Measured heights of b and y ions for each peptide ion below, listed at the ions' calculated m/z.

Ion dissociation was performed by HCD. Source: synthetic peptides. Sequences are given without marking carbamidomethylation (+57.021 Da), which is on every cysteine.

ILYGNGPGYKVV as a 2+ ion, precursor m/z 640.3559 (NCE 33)
118.0863(5) = y1+
217.1547(11) = y2+
227.1754(65) = b2+
345.2496(19) = y3+
508.3130(3) = y4+
662.3872(25) = y6+
719.4086(23) = y7+
833.4516(14) = y8+
890.4730(56) = y9+
1053.5364(100) = y10+
1166.6205(20) = y11+

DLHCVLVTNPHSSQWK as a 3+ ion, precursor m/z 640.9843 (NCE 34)
147.1128(100) = y1+
229.1183(16) = b2+
333.1921(36) = y2+
366.1772(91) = b3+
369.6838(7) = b6++
386.6905(39) = y6++
435.2169(83) = y7++
461.2507(7) = y3+
469.7419(4) = b8++
492.2383(4) = y8++
526.2078(39) = b4+
542.7621(13) = y9++
548.2827(19) = y4+
592.2964(12) = y10++
625.2762(58) = b5+
635.3148(81) = y5+
648.8384(6) = y11++
687.3351(3) = b12++
698.3726(9) = y12++
738.3604(58) = b6+
772.3737(35) = y6+
778.3879(9) = y13++
794.8805(4) = b14++
837.4287(20) = b7+
869.4265(68) = y7+
938.4764(7) = b8+
983.4694(10) = y8+
1052.5193(7) = b9+
1084.5171(20) = y9+
1183.5854(6) = y10+
1296.6696(4) = y11+

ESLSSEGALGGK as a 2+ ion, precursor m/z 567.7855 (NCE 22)
147.1128(3) = y1+
204.1343(12) = y2+
217.0819(26) = b2+
261.1557(52) = y3+
330.1660(11) = b3+
359.6901(2) = y8++
374.2398(22) = y4+
403.2061(17) = y9++
417.1980(10) = b4+
445.2769(8) = y5+
459.7482(35) = y10++
502.2984(65) = y6+
504.2300(2) = b5+
631.3409(51) = y7+
633.2726(2) = b6+
718.3730(89) = y8+
761.3312(1) = b8+
805.4050(100) = y9+
874.4153(2) = b9+
918.4891(24) = y10+
1005.5211(3) = y11+

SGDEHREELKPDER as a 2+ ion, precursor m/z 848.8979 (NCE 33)
175.1190(17) = y1+
304.1616(100) = y2+
516.2413(6) = y4+
654.8364(22) = y10++
682.2903(4) = b6+
697.3207(2) = b12++
719.3577(30) = y11++
757.4203(6) = y6+
776.8712(3) = y12++
811.3329(3) = b7+
940.3755(6) = b8+
1015.5055(3) = y8+
1053.4596(3) = b9+
1181.5546(8) = b10+
1393.6343(53) = b12+
1522.6769(5) = b13+

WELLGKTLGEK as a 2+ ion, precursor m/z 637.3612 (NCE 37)
147.1128(16) = y1+
276.1554(4) = y2+
316.1292(100) = b2+
333.1768(23) = y3+
366.7162(2) = y7++
423.2582(7) = y8++
429.2133(21) = b3+
446.2609(23) = y4+
479.8002(8) = y9++
542.2973(1) = b4+
544.3215(4) = y10++
547.3086(36) = y5+
675.4036(10) = y6+
727.4138(1) = b6+
732.4250(69) = y7+
828.4614(3) = b7+
845.5091(43) = y8+
941.5455(3) = b8+
958.5931(45) = y9+
1087.6357(14) = y10+

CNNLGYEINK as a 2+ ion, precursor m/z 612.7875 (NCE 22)
147.1128(9) = y1+
261.1557(27) = y2+
275.0808(30) = b2+
374.2398(14) = y3+
389.1238(32) = b3+
475.7507(1) = y8++
502.2079(43) = b4+
503.2824(20) = y4+
559.2293(4) = b5+
666.3457(14) = y5+
722.2927(6) = b6+
723.3672(100) = y6+
836.4512(28) = y7+
851.3352(6) = b7+
950.4942(38) = y8+
964.4193(8) = b8+
1064.5371(5) = y9+
1078.4623(4) = b9+

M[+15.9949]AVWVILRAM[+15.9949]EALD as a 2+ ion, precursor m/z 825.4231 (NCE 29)
219.0798(54) = b2+
247.1288(11) = y2+
318.1482(100) = b3+
504.2275(26) = b4+
603.2960(18) = b5+
666.8438(14) = b11++
702.3623(9) = b12++
716.3800(7) = b6+
821.3822(12) = y7+
934.4662(19) = y8+
985.5652(11) = b8+
1047.5503(32) = y9+
1146.6188(25) = y10+
1332.6980(58) = y11+
1431.7665(7) = y12+